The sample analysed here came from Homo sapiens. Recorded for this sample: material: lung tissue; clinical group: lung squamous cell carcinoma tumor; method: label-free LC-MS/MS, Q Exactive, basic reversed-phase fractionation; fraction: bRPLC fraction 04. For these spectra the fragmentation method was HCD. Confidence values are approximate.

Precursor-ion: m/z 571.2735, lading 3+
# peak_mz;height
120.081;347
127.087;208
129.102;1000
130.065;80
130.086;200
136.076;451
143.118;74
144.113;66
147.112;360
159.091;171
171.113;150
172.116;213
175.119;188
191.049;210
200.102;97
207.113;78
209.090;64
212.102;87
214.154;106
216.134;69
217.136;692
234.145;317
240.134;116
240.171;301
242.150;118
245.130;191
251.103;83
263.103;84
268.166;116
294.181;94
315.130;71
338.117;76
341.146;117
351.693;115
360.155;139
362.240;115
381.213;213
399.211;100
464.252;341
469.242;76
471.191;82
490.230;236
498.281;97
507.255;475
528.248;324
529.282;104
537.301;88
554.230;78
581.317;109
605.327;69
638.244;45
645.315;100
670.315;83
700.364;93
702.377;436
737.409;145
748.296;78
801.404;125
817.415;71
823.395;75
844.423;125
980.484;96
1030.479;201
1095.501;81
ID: MLQPFDYDPNEKSK
Probability: 99%
Alternative assignments: none in contention
Mods: none; Chemical formula: C76H114N18O25S; Calculated monoisotopic mass: 1710.7923 Da; Precursor error: +3.7 ppm; Neutral mass: 1710.799 Da; Order not shown by the fragments: M1-L2, P4-F5, N10-E11
Matched peaks: 129.102 is y1-H2O | 217.136 is a2 | 136.076 is imm. Y | 702.377 is y6 | 147.112 is y1 | 120.081 is imm. F | 234.145 is y2 | 130.086 is y1-NH3 | 245.130 is b2 | 360.155 is int(PFD) | 341.146 is int(PNE) | 351.693 is y6++ | 362.240 is y3 | 980.484 is y8 | 670.315 is y11++ | 1095.501 is y9 | 469.242 is int(PNEK) | 817.415 is y7 | 605.327 is y5 | 216.134 is y2-H2O | 638.244 is int(PFDYD)